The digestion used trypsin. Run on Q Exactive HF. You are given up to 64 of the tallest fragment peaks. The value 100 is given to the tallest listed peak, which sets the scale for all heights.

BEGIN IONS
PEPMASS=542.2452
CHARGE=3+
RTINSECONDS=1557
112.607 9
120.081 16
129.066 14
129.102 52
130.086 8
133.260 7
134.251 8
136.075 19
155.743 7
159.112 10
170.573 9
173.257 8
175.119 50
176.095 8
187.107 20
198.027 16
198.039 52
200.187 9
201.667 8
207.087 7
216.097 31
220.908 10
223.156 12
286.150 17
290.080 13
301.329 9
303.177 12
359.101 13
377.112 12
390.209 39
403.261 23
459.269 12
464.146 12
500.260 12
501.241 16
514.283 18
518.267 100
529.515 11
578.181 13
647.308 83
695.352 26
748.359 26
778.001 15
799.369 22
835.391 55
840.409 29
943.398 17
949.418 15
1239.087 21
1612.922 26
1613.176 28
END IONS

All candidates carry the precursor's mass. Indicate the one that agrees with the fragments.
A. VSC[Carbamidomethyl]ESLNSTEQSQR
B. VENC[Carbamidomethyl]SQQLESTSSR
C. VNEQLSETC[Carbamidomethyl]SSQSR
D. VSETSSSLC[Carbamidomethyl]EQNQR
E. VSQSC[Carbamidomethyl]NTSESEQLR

Best fit: A
Matched b and y fragment ions: 8 for A, 2 for B, 2 for C, 3 for D and 2 for E.

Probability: 99%
Peak identities:
175.12	y1
303.18	y2
390.21	y3
518.27	y4
647.31	y5
748.36	y6
835.39	y7
187.11	b2
286.15	y2-17
500.26	y4-18
501.24	y4-17
159.11	a2
216.10	int. QS
290.08	int. C[Carbamidomethyl]E
359.10	int. SC[Carbamidomethyl]E-18
377.11	int. SC[Carbamidomethyl]E
464.15	int. SC[Carbamidomethyl]ES